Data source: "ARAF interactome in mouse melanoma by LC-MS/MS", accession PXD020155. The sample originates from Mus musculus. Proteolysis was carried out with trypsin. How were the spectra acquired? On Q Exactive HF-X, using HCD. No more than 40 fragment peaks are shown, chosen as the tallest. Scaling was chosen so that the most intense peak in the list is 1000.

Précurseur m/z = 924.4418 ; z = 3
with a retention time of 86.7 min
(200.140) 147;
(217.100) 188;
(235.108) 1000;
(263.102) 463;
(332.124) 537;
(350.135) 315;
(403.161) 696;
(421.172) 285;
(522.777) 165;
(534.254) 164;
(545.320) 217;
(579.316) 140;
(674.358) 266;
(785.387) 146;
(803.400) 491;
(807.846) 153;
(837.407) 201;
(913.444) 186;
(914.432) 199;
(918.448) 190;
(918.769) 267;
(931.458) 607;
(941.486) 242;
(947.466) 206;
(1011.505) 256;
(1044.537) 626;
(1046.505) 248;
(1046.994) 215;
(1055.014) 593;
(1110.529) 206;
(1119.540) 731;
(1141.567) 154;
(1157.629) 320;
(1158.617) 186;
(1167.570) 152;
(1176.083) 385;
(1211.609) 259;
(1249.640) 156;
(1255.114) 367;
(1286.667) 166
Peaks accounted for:
545.320 y4
674.358 y5 +E
803.400 y6 +E
931.458 y7 +Q
1044.537 y8 +L
522.777 y8^2+
1157.629 y9 +L
579.316 y9^2+
1286.667 y10 +E
947.466 y15^2+
1011.505 y16^2+ +Q
1055.014 y17^2+ +S
1176.083 y19^2+ +LE
1211.609 y20^2+ +A
1255.114 y21^2+ +S
263.102 b2 +DF
350.135 b3 +S
421.172 b4 +A
534.254 b5 +L
1119.540 b10
785.387 y6-H2O
913.444 y7-H2O
914.432 y7-NH3
1046.505 y17-NH3^2+
1110.529 y18-H2O^2+
1167.570 y19-NH3^2+
332.124 b3-H2O
403.161 b4-H2O
235.108 a2
918.448 precursor-H2O^3+
918.769 precursor-NH3^3+
Best match: DFSALESQLQDTQELLQEENRQK plus a sodium ion in place of a proton (+21.982 Da), site not determined [0.90]
Source protein: Myosin-9 (Myh9, Q8VDD5) | Taxon: Mus musculus